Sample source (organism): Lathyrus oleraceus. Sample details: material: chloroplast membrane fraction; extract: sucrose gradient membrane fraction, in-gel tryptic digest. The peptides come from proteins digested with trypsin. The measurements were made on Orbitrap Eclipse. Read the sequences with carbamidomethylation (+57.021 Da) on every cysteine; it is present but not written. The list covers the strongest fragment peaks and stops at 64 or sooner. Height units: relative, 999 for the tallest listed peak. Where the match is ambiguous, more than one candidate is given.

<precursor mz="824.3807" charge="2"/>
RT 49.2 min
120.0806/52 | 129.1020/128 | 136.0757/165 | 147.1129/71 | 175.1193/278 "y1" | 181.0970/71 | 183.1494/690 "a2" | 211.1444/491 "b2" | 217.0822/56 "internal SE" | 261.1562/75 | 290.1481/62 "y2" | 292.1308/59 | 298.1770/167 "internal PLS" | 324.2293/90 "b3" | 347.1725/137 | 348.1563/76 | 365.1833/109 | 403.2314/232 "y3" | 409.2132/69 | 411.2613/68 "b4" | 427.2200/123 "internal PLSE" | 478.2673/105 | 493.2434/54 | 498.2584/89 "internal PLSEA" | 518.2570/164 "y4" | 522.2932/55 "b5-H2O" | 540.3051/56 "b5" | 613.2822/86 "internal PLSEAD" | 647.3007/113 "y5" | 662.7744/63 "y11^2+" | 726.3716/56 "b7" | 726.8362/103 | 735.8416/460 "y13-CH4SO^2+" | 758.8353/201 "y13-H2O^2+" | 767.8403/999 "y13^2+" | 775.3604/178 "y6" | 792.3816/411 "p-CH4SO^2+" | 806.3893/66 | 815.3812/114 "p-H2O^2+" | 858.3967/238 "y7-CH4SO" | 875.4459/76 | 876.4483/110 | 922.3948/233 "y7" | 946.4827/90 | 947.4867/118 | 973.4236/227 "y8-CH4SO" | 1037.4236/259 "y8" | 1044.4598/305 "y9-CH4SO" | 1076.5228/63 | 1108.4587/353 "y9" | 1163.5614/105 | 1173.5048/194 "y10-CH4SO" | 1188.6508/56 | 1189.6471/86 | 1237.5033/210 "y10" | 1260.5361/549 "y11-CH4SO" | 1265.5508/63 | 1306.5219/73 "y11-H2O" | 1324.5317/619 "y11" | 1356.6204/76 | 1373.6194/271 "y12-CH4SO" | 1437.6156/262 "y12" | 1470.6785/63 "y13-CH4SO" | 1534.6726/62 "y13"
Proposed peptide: IPLSEADM[+15.9949]QEDLDR [99%]
Precursor error: +0.7 ppm; Bonds covered: 13 of 13; Taxon: Pisum sativum; Observed mass: 1646.747 Da; Stretches of unproven order: none